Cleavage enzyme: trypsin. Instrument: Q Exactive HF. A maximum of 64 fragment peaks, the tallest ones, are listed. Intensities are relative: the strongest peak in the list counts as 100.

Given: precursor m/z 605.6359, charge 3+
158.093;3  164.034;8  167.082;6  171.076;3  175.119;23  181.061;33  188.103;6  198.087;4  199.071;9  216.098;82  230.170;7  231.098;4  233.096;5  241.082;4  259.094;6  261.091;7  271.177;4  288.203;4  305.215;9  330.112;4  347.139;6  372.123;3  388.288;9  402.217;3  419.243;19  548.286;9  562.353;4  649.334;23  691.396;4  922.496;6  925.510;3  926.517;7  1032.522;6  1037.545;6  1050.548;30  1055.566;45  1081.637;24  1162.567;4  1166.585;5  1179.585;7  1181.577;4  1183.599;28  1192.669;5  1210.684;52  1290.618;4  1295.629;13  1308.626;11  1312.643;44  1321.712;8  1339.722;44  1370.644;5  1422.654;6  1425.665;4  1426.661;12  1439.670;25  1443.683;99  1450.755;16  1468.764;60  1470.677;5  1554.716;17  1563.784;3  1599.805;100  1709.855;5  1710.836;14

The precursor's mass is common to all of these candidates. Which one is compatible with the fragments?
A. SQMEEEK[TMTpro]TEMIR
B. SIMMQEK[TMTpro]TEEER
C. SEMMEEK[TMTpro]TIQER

A: SQMEEEK[TMTpro]TEMIR. Matched fragment ions of the b and y series: 12 for A, 1 for B and 1 for C.

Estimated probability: 99%
Peaks accounted for: 158.093 y1-NH3, 175.119 y1, 188.103 a2, 198.087 b2-H2O, 199.071 b2-NH3, 216.098 b2, 231.098 internal TE, 233.096 internal ME-CO, 241.082 internal EE-H2O, 259.094 internal EE, 261.091 internal ME, 271.177 y2-NH3, 288.203 y2, 305.215 tag ion, 330.112 b3-NH3, 347.139 b3, 402.217 y3-NH3, 419.243 y3, 548.286 y4, 562.353 internal EK[TMTpro], 649.334 y5, 691.396 internal EEK[TMTpro], 1081.637 y6, 1192.669 y7-H2O, 1210.684 y7, 1321.712 y8-H2O, 1339.722 y8, 1450.755 y9-H2O, 1468.764 y9, 1599.805 y10, 1709.855 y11-H2O, 1710.836 y11-NH3